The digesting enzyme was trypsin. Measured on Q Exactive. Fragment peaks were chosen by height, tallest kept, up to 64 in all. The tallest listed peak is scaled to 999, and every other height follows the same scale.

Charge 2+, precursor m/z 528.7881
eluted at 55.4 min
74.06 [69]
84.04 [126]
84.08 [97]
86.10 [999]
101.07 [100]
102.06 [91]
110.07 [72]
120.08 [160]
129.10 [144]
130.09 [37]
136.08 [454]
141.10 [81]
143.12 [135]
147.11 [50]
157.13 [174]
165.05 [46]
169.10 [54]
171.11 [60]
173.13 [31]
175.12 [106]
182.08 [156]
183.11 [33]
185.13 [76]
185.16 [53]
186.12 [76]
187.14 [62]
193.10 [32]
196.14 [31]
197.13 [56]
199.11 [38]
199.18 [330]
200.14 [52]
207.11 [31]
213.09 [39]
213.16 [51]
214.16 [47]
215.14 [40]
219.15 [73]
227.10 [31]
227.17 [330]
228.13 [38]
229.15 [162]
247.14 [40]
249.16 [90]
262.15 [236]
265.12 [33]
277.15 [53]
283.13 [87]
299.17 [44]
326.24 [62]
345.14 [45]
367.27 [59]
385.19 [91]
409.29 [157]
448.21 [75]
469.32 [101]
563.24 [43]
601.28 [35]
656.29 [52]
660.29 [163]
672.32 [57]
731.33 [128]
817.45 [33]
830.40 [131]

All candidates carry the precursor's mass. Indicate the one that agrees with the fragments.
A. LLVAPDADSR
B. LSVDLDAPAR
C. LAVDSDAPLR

Answer: A, LLVAPDADSR. How many b and y ions match? 9 for A, 1 for B and 4 for C.

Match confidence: 99%
Fragment ions:
immonium L/I	86.10
a2	199.18
b2	227.17
y2	262.15
y6	660.29
y8	830.40
y7	731.33
y1	175.12
y4	448.21
b3	326.24
y5	563.24